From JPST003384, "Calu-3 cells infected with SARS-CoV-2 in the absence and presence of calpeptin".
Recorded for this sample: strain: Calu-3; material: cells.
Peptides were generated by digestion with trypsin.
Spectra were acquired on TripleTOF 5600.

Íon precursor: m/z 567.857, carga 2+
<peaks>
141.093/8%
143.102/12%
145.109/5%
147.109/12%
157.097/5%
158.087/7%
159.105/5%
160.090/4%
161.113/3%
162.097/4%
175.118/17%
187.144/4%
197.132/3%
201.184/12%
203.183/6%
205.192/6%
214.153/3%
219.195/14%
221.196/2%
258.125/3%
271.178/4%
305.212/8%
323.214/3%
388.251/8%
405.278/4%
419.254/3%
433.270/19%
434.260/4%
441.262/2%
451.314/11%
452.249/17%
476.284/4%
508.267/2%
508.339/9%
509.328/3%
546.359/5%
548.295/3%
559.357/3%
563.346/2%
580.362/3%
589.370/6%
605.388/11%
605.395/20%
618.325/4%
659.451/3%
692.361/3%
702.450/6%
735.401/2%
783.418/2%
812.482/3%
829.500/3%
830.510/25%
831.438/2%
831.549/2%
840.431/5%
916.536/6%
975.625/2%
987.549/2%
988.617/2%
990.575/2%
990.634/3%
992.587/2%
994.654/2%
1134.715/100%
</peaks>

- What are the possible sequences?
  [iTRAQ8plex]-QIISTIR
Estimated confidence: 0.90

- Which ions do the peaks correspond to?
  175.118	y1
271.178	y2-17
305.212	cleaved tag
405.278	a1
433.270	b1
476.284	y4
546.359	b2
559.357	precursor-17(2+)
589.370	y5
659.451	b3
702.450	y6
829.500	b5-18
1134.715	precursor